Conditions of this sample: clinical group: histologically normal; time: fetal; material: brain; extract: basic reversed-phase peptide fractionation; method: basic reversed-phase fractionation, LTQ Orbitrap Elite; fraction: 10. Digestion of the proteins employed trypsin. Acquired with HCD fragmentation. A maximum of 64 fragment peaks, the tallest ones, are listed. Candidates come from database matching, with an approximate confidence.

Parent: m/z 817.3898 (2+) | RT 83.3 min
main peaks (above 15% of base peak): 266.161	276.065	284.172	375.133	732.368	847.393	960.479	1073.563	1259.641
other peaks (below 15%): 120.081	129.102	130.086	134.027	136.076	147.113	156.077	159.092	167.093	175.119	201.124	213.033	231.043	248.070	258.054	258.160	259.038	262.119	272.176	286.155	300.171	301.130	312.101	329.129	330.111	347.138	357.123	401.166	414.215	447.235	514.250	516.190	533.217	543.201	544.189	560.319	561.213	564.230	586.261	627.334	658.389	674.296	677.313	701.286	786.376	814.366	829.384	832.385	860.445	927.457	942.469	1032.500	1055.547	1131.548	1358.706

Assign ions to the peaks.
| m/z | ion |
|---|---|
| 147.113 | y1 +K |
| 284.172 | y2 +H |
| 447.235 | y3 +Y |
| 560.319 | y4 +L |
| 732.368 | y6 +GD |
| 847.393 | y7 +D |
| 960.479 | y8 +L |
| 1073.563 | y9 +I |
| 1259.641 | y10 +W |
| 1358.706 | y11 +V |
| 276.065 | b2 +C(cam)N(deam) |
| 375.133 | b3 +V |
| 561.213 | b4 +W |
| 674.296 | b5 +I |
| 129.102 | y1-H2O |
| 130.086 | y1-NH3 |
| 266.161 | y2-H2O |
| 829.384 | y7-H2O |
| 942.469 | y8-H2O |
| 1055.547 | y9-H2O |
| 258.054 | b2-H2O |
| 259.038 | b2-NH3 |
| 357.123 | b3-H2O |
| 543.201 | b4-H2O |
| 544.189 | b4-NH3 |
| 248.070 | a2 |
| 347.138 | a3 |
| 533.217 | a4 |
| 258.160 | int. VW-CO |
| 272.176 | int. WI-CO |
| 286.155 | int. VW |
| 300.171 | int. WI |
| 301.130 | int. YH |
| 401.166 | int. LDGD |
| 414.215 | int. LYH |
| 136.076 | Imm-Y |
| 159.092 | Imm-W |

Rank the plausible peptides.
  C(cam)N(deam)VWILDGDLYHK (confidence 99%)

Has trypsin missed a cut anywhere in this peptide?
None present.